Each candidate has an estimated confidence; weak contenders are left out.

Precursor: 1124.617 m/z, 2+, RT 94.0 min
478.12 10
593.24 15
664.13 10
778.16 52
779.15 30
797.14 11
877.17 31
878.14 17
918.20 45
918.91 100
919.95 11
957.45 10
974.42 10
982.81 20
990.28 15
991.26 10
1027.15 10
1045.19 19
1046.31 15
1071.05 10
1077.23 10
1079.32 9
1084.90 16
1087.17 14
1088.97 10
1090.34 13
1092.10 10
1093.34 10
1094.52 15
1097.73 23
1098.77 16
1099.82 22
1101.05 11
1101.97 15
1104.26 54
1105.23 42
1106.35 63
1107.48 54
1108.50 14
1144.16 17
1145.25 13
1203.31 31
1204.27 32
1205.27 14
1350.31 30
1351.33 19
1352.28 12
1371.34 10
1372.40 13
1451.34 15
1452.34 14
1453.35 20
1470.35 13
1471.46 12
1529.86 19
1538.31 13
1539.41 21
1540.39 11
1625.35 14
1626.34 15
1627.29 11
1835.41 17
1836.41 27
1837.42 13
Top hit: GLIEPISSTFVNLVNADFIAK - 99%
Intensity explained: 50%
Bonds covered: 11 of 20
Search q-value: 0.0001
Residues whose order the peaks leave open: G1-I3, P5-S8, A16-D17, F18-K21
Peak assignments: 478.12 [y4], 664.13 [y6], 778.16 [y7], 877.17 [y8], 990.28 [y9], 1104.26 [y10], 1203.31 [y11], 1350.31 [y12], 1451.34 [y13], 918.91 [y17++], 982.81 [y18++], 797.14 [b8], 1045.19 [b10], 1144.16 [b11], 1371.34 [b13], 1470.35 [b14], 1027.15 [b10-H2O], 1453.35 [b14-NH3], 593.24 [y5 or y11-H2O++], 779.15 [y7 M+1], 878.14 [y8 M+1], 991.26 [y9 M+1], 1046.31 [b10 M+1], 1105.23 [y10 M+1], 1145.25 [b11 M+1], 1351.33 [y12 M+1], 1452.34 [y13 M+1], 1471.46 [b14 M+1]

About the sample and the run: Cleaved with trypsin. Tandem mass spectra were obtained by CID. The fragment scans are low resolution (about ±0.5 m/z).